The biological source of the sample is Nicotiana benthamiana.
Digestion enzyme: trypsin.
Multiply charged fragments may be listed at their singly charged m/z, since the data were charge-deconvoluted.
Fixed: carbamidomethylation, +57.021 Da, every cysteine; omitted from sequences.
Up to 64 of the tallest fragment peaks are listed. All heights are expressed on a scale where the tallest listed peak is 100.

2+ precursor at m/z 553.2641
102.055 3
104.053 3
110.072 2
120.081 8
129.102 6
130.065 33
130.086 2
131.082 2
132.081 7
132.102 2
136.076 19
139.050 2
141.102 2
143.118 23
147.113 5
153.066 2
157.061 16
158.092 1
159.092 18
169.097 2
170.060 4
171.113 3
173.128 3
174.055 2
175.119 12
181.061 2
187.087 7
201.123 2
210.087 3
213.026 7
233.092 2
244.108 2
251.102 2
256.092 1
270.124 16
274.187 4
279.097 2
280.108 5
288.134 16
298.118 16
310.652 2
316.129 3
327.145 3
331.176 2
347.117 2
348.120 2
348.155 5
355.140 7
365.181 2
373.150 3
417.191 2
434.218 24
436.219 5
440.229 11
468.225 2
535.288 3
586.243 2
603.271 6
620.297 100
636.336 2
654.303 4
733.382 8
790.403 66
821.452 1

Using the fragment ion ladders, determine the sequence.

Precursor neutral mass is 1104.514 Da (m/z 553.2641, charge state 2+).

y series, C-terminal residue first, counted from water plus a proton (19.018):
y1 175.119: +156.101 = R
y2 274.187: +99.068 = V
y3 434.218: +160.031 = C(+57.02)
y4 620.297: +186.079 = W
y5 733.382: +113.085 = L/I
y6 790.403: +57.021 = G
The last y ion falls 315.12 short of MH+, which corresponds to possibly E + W (order not shown)

Here is the b series, read from the N-terminus and starting from a proton (1.007):
b2 316.129: +315.122 = possibly E + W (order not shown)
b3 373.150: +57.021 = G

Reading, N- to C-terminus: (315.122 Da)GLWCVR (unresolved stretches are given as masses). Leu and Ile weigh the same, so both are written L.

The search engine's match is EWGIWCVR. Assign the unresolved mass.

Gap 315.122 -> EW (315.122)
Peptide mass: 1104.517 Da (calculated).

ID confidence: very strong, 99%
Peak annotations:
m/z 102.055: a1
m/z 143.118: int(GI-CO)
m/z 158.092: y1-NH3
m/z 159.092: imm W
m/z 171.113: int(GI)
m/z 175.119: y1
m/z 244.108: int(WG)
m/z 274.187: y2
m/z 288.134: a2
m/z 298.118: b2-H2O
m/z 310.652: y4^2
m/z 316.129: b2
m/z 347.117: int(WC)
m/z 355.140: b3-H2O
m/z 373.150: b3
m/z 417.191: y3-NH3
m/z 434.218: y3
m/z 468.225: b4-H2O
m/z 603.271: y4-NH3
m/z 620.297: y4
m/z 654.303: b5-H2O
m/z 733.382: y5
m/z 790.403: y6